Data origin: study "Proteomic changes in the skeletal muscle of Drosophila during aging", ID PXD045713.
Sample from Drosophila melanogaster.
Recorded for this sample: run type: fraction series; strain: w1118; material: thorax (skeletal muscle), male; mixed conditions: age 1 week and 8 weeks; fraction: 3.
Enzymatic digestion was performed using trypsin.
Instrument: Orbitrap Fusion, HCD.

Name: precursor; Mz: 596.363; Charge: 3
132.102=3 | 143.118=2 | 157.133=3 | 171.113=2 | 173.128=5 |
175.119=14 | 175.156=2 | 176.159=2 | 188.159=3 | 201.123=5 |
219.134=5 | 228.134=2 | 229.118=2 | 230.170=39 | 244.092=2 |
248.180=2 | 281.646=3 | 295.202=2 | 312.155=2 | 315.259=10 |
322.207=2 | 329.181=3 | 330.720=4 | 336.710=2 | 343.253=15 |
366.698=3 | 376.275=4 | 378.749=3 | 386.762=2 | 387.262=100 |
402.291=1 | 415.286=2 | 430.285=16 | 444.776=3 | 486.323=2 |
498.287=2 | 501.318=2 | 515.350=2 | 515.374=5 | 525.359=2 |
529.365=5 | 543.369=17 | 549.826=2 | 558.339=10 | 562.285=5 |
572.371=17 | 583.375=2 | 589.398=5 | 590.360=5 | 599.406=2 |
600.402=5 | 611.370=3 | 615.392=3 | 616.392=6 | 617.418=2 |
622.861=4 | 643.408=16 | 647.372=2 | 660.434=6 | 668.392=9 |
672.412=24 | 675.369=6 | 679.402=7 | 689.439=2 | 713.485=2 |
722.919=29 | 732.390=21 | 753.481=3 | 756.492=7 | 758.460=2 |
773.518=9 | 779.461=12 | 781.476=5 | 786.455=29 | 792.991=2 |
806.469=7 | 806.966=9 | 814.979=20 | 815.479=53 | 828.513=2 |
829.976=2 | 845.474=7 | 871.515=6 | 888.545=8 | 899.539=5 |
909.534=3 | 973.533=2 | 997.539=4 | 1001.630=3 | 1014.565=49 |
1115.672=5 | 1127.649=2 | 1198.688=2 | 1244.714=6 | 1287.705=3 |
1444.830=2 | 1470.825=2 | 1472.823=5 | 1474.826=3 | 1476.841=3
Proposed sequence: (tmt)-LSIENLDLAGK(tmt)R (high)
Modifications: a TMT 6/10/11-plex tag on the N-terminus and a TMT 6/10/11-plex tag on K11
Backbone bonds with an ion: 10 of 11
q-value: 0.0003
Source protein: Phosphoglycerate kinase (Pgk, Q01604)
Taxon: Drosophila melanogaster
Neutral mass: 1786.067 Da
Residues whose order the peaks leave open: G10-K11
Identified fragments: 387.262: y5++, 1014.565: b7, 230.170: intact tag, 786.455: b5, 722.919: y11++, 672.412: b4, 572.371: y3-NH3, 543.369: b3, 430.285: b2, 643.408: y4-NH3, 343.253: b1, 175.119: y1, 315.259: a1, 558.339: y8++, 773.518: y5, 888.545: y6, 679.402: y10++, 756.492: y5-NH3, 660.434: y4, 871.515: y6-NH3, 1244.714: y9, 899.539: b6, 590.360: parent-H2O+++, 1115.672: y8, 515.374: a3, 173.128: internal-SI-CO, 589.398: y3, 201.123: internal-SI, 622.861: y9++, 330.720: y4++, 997.539: b7-NH3, 1001.630: y7, 444.776: y6++, 378.749: y5-NH3++, 322.207: y4-NH3++, 415.286: internal-GK(tmt), 1127.649: b8, 599.406: internal-LAGK(tmt), 295.202: y3++, 244.092: internal-EN, 525.359: b3-H2O, 1444.830: y11, 549.826: y8-NH3++, 501.318: y7++, 758.460: a5, 229.118: internal-LD, 486.323: internal-AGK(tmt), 515.350: y2-NH3, 228.134: internal-NL, 1198.688: b9, 402.291: a2